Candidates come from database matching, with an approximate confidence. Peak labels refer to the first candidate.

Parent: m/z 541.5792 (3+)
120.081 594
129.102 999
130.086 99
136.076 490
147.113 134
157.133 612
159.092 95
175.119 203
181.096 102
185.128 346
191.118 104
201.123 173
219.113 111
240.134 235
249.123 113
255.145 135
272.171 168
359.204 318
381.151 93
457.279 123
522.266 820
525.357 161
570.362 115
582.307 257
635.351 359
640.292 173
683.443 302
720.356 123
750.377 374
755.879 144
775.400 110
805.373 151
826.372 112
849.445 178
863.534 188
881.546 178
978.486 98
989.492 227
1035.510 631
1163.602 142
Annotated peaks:
147.113: y1
640.292: y5
826.372: y6
381.151: b3
129.102: y1-H2O
130.086: y1-NH3
120.081: immonium F
136.076: immonium Y
159.092: immonium W
Interpretation: DQHFATPWSNYEK
P(correct): 90%
Other possibilities: none found
PTMs: none
Calculated mass: 1621.7161 Da
Intensity explained: 28%
Cleavages seen: 4 of 12
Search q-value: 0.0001
Protein match: Dipeptidyl aminopeptidase/acylaminoacyl peptidase (Ferpe_1527, H9UDK2)
Specificity: one end was not made by the enzyme
Residues the ladder does not order: D1-H3, F4-P7, S9-E12

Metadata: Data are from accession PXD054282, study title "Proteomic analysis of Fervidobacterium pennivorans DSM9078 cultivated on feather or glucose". The sample is from Fervidobacterium pennivorans DSM 9078. Experimental condition: strain: DSM 9078; genome: CP003260. Protease for the digest: trypsin. Spectra from Orbitrap Exploris 480.